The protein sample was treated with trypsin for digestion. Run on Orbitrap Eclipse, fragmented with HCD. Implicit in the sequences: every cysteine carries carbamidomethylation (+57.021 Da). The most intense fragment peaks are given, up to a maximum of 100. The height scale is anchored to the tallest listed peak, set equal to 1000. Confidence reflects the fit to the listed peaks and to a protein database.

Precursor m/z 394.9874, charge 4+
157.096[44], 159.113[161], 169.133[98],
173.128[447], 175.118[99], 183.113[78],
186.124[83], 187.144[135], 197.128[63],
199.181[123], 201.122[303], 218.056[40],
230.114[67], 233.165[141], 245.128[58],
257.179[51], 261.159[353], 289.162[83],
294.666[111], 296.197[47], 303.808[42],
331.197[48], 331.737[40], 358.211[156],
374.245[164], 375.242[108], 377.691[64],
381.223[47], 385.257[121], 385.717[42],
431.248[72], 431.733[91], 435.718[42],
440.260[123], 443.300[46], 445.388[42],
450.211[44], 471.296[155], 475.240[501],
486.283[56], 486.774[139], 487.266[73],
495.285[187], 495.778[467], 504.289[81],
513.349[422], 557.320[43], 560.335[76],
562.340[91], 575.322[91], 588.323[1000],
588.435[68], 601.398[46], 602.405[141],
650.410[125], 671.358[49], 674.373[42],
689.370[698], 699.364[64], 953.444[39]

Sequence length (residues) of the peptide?
It contains 13 residues.

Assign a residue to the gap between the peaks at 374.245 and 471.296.
Observed 97.051, residue mass 97.053, matched to proline (P).

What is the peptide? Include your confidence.
FLIPVQTQHPIRK
P(correct): 99%

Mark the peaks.
513.35 y4 | 257.18 y4^2 | 650.41 y5 | 440.26 y7^2 | 504.29 y8^2 | 261.16 b2 | 374.25 b3 | 471.30 b4 | 381.22 y6-17^2 | 495.29 y8-18^2 | 495.78 y8-17^2 | 233.17 a2 | 443.30 a4

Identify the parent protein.
Glucose-6-phosphate isomerase (GPI, P50309), residues 406 to 418; the same sequence is also encoded elsewhere (other genes: 2).

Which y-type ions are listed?
y4, y5, y7 and y8.